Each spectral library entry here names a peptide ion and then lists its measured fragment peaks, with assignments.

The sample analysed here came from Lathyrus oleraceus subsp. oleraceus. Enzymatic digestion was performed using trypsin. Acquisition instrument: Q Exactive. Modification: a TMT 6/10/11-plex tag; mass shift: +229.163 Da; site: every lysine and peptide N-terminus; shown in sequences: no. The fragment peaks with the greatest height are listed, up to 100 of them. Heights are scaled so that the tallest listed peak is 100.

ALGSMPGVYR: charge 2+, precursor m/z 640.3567
110.0714, 3 | 112.0877, 4 imm R-NH3 | 115.0868, 3 | 116.0708, 3 | 120.0809, 1 |
136.0757, 15 imm Y | 155.0813, 13 | 157.1084, 1 y1-H2O | 158.0921, 8 y1-NH3 | 173.1495, 4 |
175.1189, 25 y1 | 181.0968, 1 | 186.1529, 7 | 188.1596, 3 | 206.0924, 6 |
226.1548, 5 | 229.1671, 1 | 230.1700, 56 whole tag | 235.1436, 2 | 242.1495, 1 |
248.1805, 3 | 253.2466, 100 | 254.1495, 15 internal PGV | 255.2503, 74 | 257.2610, 38 |
258.1451, 2 internal LGS | 259.2646, 35 | 273.2121, 17 a1 | 278.1498, 4 | 286.1212, 1 internal MPG |
301.2070, 24 b1 | 321.1554, 9 y2-NH3 | 338.1823, 4 y2 | 343.2076, 2 | 344.2128, 2 |
351.3116, 3 | 352.5518, 2 | 376.2751, 10 | 385.1907, 1 internal MPGV | 386.2955, 4 a2 |
389.2176, 5 | 414.2907, 9 b2 | 417.2117, 4 internal PGVY | 420.2241, 2 y3-NH3 | 433.2968, 1 |
434.2386, 1 | 437.2485, 1 y3 | 440.8104, 2 | 471.3126, 9 b3 | 477.2470, 1 y4-NH3 |
504.3331, 3 | 530.3494, 7 a4 | 531.2932, 5 | 540.2955, 1 | 540.3329, 7 b4-H2O |
547.3517, 1 | 557.2697, 2 | 558.3446, 38 b4 | 561.3491, 1 | 574.2979, 21 y5-NH3 |
575.3702, 8 | 587.4290, 2 | 591.3239, 16 y5 | 644.8724, 1 | 649.3891, 2 |
661.3889, 10 a5 | 661.9546, 1 | 662.3363, 1 | 671.3756, 4 b5-H2O | 689.3848, 31 b5 |
705.3359, 2 y6-NH3 | 722.3654, 4 y6 | 767.5261, 5 | 786.4421, 1 b6 | 795.5236, 11 |
809.3965, 2 y7 | 815.4617, 2 a7 | 843.4581, 19 b7 | 864.5635, 1 | 866.4183, 11 y8 |
908.6085, 7 | 914.5350, 5 a8 | 942.5200, 2 b8 | 979.5027, 12 y9 | 991.6455, 8 |
1033.5009, 2 | 1050.5421, 10 | 1055.6531, 4 | 1084.5548, 1 | 1104.5630, 1 |
1106.5795, 2 | 1107.5640, 9 | 1120.5906, 1 | 1120.6877, 9 | 1121.5708, 2 |
1122.5768, 11 | 1124.5814, 36 | 1184.6847, 7 | 1247.7659, 2 | 1279.7034, 34 precursor
Match probability: 0.99

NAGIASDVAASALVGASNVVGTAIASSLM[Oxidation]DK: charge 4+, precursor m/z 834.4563
141.0660, 2 internal AS-H2O | 157.0972, 1 internal VG | 159.0764, 3 internal AS | 171.1127, 2 internal GI | 173.1476, 1 |
183.1129, 1 | 185.1650, 1 | 186.1240, 2 internal NV-CO | 187.1077, 2 | 202.0824, 5 internal SN |
203.0664, 1 internal SD | 212.1029, 9 internal AAS-H2O | 214.1186, 2 internal NV | 230.1135, 3 internal AAS | 230.1702, 10 whole tag |
240.1342, 2 | 253.2484, 12 | 255.2517, 8 | 256.0929, 6 internal ASD-H2O | 256.1288, 2 |
257.2598, 4 | 259.2690, 2 | 272.1604, 2 internal IAS | 273.1196, 2 internal ASN | 274.1033, 5 internal ASD |
283.1400, 2 internal SNV-H2O | 301.1505, 4 internal SNV | 302.1358, 2 internal SDV | 311.1711, 3 | 312.1295, 2 |
313.1868, 1 internal NVV | 327.1666, 2 | 330.1403, 1 internal GASN | 343.1971, 1 internal ASAL | 344.2119, 4 b1 |
355.1973, 1 | 367.2109, 1 y4-H2O++ | 369.2491, 2 | 372.1881, 2 internal ASNV | 373.1714, 1 internal ASDV |
376.2756, 23 y1 | 384.1878, 3 | 394.1723, 2 | 396.2233, 1 | 400.2182, 2 internal SNVV |
411.1987, 2 | 412.1821, 4 | 415.2509, 2 b2 | 429.2095, 5 | 444.2092, 2 |
455.2604, 2 | 471.2572, 1 | 472.2723, 10 b3 | 483.2559, 4 | 491.3026, 10 y2 |
493.2396, 1 | 511.2500, 3 | 528.2775, 3 | 557.3615, 3 a4 | 574.3396, 11 y3-CH4SO |
585.3554, 36 b4 | 638.3373, 7 y3 | 656.3923, 44 b5 | 687.4244, 6 y4-CH4SO | 725.4106, 6 b6-H2O |
731.3466, 1 | 743.4235, 10 b6 | 751.4230, 3 y4 | 774.4563, 7 y5-CH4SO | 838.4546, 5 y5 |
840.4408, 15 b7-H2O | 857.4461, 1 | 858.4518, 100 b7 | 861.4884, 12 y6-CH4SO | 911.5168, 2 |
914.5141, 1 | 925.4861, 8 y6 | 929.5264, 4 a8 | 932.5245, 16 y7-CH4SO | 957.5204, 64 b8 |
996.5236, 9 y7 | 1010.5494, 2 b9-H2O | 1026.5507, 1 | 1028.5562, 46 b9 | 1045.6110, 7 y8-CH4SO |
1099.5922, 13 b10 | 1109.6063, 4 y8 | 1116.6470, 5 y9-CH4SO | 1150.6041, 1 | 1168.6143, 12 b11-H2O |
1180.6444, 3 y9 | 1186.6339, 5 b11 | 1211.6559, 2 | 1217.6970, 2 y10-CH4SO | 1239.6572, 12 b12-H2O |
1274.7155, 10 y11-CH4SO | 1338.7142, 5 y11 | 1370.7506, 2 b13 | 1373.7850, 5 y12-CH4SO | 1881.0107, 1
Match probability: 0.99